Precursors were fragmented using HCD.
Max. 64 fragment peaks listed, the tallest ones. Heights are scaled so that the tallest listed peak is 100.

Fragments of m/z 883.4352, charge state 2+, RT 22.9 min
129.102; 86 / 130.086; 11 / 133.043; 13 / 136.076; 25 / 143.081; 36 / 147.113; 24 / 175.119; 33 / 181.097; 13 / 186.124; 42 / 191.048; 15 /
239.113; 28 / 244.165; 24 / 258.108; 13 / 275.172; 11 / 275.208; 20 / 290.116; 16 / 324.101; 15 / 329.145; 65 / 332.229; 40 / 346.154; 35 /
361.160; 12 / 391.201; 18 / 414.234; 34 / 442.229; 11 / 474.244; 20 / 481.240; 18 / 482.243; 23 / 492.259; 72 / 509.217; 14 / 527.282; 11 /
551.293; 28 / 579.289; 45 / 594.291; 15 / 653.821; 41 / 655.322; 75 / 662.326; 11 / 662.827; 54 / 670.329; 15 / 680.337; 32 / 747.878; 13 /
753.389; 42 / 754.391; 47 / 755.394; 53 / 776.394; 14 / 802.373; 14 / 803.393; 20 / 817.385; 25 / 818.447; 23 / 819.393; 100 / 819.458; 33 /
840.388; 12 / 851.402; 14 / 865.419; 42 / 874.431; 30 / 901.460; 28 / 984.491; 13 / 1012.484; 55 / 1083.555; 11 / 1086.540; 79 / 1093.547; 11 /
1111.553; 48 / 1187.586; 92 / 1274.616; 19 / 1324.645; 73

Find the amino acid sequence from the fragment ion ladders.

Precursor at m/z 883.4352 and 2+, hence neutral mass 1764.856 Da.

y-ion ladder, read starting at the C-terminus, from H2O plus a proton (19.018):
y1 147.113: +128.095 = K
y2 275.208: +128.095 = K
y3 332.229: +57.021 = G
y4 492.259: +160.030 = C(+57.02)
y5 655.322: +163.063 = Y
y6 754.391: +99.069 = V
y7 901.460: +147.069 = F
y9 1086.540: +185.080 = perhaps A + N, or G + Q (order unknown)
y10 1187.586: +101.046 = T
y11 1324.645: +137.059 = H
The gap from the last y ion to the whole peptide (MH+) is 441.22, which corresponds to residues not identified by this step

Beginning at a proton (1.007), read the b ions from the N-terminus:
b2 143.081: +142.074 = tentatively A + A
b? 329.145: +186.064 = perhaps W, or A + D, or E + G (order unknown)
b? 442.229: +113.084 = L/I
b? 579.289: +137.060 = H
b? 680.337: +101.048 = T
b? 865.419: +185.082 = perhaps A + N, or G + Q (order unknown)
b? 1012.484: +147.065 = F
b? 1111.553: +99.069 = V
b? 1274.616: +163.063 = Y

Reading, N- to C-terminus: (142.074 Da)(186.064 Da)LHT(185.082 Da)FVYC(+57.02)GKK (unresolved stretches are given as masses). Read L as L or I.

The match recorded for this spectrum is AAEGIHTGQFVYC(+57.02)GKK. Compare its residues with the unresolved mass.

AA accounts for the 142.074 gap (calc. 142.074).
EG accounts for the 186.064 gap (calc. 186.064).
GQ accounts for the 185.082 gap (calc. 185.080).
Whole peptide: calculated 1764.862 Da, measured 1764.856.

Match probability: 0.99
Peak annotations:
| m/z | ion |
|---|---|
| 147.113 | y1 |
| 275.208 | y2 |
| 332.229 | y3 |
| 492.259 | y4 |
| 655.322 | y5 |
| 754.391 | y6 |
| 901.460 | y7 |
| 1086.540 | y9 |
| 1187.586 | y10 |
| 1324.645 | y11 |
| 662.827 | y11 2+ |
| 747.878 | y13 2+ |
| 143.081 | b2 |
| 329.145 | b4 |
| 442.229 | b5 |
| 579.289 | b6 |
| 680.337 | b7 |
| 865.419 | b9 |
| 1012.484 | b10 |
| 1111.553 | b11 |
| 1274.616 | b12 |
| 129.102 | y1-H2O |
| 130.086 | y1-NH3 |
| 653.821 | y11-H2O 2+ |
| 803.393 | y14-H2O 2+ |
| 662.326 | b7-H2O |
| 1093.547 | b11-H2O |
| 414.234 | a5 |
| 551.293 | a6 |
| 984.491 | a10 |
| 1083.555 | a11 |
| 874.431 | p-H2O 2+ |
| 186.124 | internal GK |
| 239.113 | internal HT |
| 258.108 | internal AEG |
| 324.101 | internal YC(+57.02) |
| 346.154 | internal C(+57.02)GK |
| 509.217 | internal YC(+57.02)GK |
| 133.043 | Imm-C(cam) |
| 136.076 | Imm-Y |